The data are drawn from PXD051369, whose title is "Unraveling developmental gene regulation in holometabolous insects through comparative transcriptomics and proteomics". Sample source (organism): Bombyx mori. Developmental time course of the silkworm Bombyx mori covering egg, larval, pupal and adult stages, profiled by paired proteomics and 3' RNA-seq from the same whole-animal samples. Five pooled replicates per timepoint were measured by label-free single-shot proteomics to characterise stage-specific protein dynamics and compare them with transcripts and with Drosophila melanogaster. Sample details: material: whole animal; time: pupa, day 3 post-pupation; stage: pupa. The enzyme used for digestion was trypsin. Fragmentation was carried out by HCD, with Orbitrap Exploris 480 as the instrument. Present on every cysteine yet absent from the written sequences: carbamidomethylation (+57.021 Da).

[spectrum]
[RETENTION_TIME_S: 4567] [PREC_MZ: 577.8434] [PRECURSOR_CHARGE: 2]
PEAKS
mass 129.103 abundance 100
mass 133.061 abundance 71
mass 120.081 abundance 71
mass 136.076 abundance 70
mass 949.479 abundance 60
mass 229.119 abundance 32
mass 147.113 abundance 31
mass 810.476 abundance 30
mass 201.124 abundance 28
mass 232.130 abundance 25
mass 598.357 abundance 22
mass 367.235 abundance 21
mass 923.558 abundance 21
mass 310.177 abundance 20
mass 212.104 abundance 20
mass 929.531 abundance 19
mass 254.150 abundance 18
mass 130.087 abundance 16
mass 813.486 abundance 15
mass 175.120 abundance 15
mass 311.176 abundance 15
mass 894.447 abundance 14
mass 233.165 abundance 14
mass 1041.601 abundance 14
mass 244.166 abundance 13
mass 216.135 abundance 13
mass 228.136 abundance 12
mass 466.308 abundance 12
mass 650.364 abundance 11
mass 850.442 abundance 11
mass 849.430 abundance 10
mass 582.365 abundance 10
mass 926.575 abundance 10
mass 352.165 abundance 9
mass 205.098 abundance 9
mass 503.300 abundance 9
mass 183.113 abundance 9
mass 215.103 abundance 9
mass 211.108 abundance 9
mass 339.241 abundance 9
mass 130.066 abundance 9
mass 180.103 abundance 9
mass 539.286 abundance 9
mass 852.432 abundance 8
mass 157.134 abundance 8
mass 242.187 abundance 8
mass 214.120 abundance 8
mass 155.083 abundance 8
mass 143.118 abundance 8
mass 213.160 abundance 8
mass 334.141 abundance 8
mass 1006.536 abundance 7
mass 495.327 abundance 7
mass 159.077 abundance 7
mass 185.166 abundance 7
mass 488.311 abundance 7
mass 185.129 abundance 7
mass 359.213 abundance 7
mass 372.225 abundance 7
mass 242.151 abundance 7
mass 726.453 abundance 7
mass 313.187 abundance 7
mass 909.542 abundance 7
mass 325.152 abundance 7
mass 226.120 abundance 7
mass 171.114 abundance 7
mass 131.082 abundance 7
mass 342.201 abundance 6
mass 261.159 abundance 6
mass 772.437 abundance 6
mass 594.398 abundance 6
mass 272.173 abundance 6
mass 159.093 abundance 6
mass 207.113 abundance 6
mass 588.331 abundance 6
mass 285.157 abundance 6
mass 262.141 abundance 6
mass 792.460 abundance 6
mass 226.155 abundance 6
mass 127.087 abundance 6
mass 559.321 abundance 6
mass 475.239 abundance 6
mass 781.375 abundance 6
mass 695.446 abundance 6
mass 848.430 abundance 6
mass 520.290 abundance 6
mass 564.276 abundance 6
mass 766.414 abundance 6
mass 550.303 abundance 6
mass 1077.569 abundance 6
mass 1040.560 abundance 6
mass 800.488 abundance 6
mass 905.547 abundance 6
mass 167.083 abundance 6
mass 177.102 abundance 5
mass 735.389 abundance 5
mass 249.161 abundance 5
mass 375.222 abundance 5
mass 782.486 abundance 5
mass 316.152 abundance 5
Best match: IDLSKPGVIVN [99%]
Mods: none
Chemical formula: C52H91N13O16
Calculated mass: 1153.6707 Da
Error: +1.4 ppm
Intensity explained: 29%
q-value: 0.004
Residues whose order the peaks leave open: P6-V8
Peak assignments: 133.061 [y(1)], 229.119 [b(2)], 810.476 [b(8)], 201.124 [a(2)], 232.130 [y(2)], 598.357 [y(6)], 367.235 [int PGVI], 923.558 [b(9)], 254.150 [int PGV], 813.486 [y(8)], 1041.601 [y(10)], 926.575 [y(9)], 503.300 [b(10)-NH3++], 215.103 [y(2)-NH3], 211.108 [b(2)-H2O], 214.120 [y(2)-H2O], 726.453 [y(7)], 313.187 [int SKP], 909.542 [y(9)-NH3], 342.201 [b(3)], 792.460 [b(8)-H2O], 905.547 [b(9)-H2O], 316.152 [int DLS]